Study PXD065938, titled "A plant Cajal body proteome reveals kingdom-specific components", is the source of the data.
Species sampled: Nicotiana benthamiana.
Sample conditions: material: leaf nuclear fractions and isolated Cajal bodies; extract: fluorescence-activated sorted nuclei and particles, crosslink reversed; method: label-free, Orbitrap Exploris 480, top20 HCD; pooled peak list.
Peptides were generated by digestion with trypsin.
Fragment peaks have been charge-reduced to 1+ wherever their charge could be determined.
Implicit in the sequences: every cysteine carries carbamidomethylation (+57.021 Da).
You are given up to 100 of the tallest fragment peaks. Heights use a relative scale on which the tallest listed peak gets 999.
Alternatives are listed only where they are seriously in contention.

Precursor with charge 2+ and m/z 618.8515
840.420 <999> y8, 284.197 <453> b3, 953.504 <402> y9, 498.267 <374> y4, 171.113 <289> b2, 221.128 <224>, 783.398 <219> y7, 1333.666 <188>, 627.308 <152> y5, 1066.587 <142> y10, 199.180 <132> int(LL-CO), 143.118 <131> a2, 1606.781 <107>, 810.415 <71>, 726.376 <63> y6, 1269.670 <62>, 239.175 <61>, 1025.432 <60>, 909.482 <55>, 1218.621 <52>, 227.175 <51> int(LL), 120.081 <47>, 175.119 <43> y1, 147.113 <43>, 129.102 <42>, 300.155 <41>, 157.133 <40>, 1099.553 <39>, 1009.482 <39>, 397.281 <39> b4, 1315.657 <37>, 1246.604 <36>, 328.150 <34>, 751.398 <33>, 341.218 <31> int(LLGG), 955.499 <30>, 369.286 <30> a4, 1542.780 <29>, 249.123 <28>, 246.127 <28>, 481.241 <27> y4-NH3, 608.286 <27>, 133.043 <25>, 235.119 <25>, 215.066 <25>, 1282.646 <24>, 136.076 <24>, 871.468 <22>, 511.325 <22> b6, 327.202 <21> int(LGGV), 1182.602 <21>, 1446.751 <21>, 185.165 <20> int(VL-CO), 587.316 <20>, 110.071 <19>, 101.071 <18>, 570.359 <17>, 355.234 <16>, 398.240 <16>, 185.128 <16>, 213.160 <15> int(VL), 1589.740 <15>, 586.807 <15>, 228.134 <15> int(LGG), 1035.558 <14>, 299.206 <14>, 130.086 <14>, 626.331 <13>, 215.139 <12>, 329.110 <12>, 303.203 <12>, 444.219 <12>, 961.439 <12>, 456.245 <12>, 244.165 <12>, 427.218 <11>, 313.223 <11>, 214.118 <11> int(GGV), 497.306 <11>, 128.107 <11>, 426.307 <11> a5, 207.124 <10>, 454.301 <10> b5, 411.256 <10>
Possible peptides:
  AVLLGGVEPPER | 60%
  AVLIGGVEPPER | 40%
Mass alone cannot separate the I and L versions.
Neutral mass: 1235.688 Da